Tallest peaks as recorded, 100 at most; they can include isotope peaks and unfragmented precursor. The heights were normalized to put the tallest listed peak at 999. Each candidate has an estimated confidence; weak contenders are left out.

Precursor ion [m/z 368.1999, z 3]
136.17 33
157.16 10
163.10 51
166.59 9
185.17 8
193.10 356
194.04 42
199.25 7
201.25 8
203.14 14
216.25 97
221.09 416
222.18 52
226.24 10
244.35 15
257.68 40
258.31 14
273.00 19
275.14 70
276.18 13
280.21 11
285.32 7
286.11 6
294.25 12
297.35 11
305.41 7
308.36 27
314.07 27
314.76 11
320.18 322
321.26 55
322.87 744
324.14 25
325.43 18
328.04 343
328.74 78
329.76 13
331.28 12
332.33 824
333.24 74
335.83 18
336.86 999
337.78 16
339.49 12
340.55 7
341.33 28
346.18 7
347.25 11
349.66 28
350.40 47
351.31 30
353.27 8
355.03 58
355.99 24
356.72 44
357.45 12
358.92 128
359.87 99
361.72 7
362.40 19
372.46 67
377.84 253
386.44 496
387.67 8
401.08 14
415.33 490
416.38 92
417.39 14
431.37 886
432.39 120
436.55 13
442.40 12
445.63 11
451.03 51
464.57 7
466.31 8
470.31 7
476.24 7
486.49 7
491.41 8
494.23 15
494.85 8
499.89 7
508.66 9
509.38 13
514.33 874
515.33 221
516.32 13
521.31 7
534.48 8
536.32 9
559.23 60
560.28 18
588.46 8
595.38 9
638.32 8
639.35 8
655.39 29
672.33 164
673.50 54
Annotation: 216.25 -> y5^2+; 275.14 -> y3; 332.33 -> y4; 336.86 -> b6^2+; 386.44 -> b7^2+; 431.37 -> y5; 432.39 -> y5 M+1; 559.23 -> b5; 560.28 -> b5 M+1; 672.33 -> b6; 673.50 -> b6 M+1
Best hit: SDKNNLVGAGK
Match confidence: 99%
PTMs: none
Mass error: +0.0 ppm
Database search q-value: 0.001
Neutral mass: 1101.578 Da
Order not shown by the fragments: S1-N5, A9-K11

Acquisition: Species in the dataset: Bathymodiolus thermophilus and Bathymodiolus azoricus. Conditions of this sample: material: gill tissue. Proteolysis: trypsin. Fragment masses are of low resolution, good to about 0.5 m/z.